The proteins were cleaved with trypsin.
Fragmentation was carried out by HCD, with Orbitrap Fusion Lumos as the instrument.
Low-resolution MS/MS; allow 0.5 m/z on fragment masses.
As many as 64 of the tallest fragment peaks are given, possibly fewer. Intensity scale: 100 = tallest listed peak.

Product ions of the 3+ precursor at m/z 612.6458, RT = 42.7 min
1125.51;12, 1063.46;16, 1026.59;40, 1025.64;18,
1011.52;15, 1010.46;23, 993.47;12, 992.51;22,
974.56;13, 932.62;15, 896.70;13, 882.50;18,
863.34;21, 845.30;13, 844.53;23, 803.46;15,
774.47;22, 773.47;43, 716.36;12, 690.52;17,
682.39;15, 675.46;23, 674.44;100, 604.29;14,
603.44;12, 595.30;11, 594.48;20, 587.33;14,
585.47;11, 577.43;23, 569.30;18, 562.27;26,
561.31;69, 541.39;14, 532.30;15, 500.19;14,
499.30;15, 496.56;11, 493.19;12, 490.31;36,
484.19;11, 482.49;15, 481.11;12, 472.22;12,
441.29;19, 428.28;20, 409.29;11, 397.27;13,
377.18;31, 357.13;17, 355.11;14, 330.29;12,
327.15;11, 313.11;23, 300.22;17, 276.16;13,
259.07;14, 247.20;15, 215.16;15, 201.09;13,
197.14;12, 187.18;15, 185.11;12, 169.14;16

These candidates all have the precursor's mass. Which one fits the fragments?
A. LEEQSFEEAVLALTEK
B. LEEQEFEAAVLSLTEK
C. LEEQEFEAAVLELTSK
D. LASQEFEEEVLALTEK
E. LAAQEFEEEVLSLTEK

Answer: A
Matching b and y ions: 12 for A, 7 for B, 4 for C, 8 for D and 6 for E.

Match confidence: confident
Fragment ions: y6 (674.44); y5 (561.31); y7 (773.47); y4 (490.31); y3 (377.18); y5 M+1 (562.27); y6 M+1 (675.46); y8 (844.53); b8 (992.51); y7 M+1 (774.47); b7 (863.34); b5-H2O (569.30); b9 (1063.46); a2 (215.16); b9^2+ (532.30); b5 (587.33); y2 (276.16); b6-H2O (716.36); b8 M+1 (993.47); a4 or y4-H2O (472.22)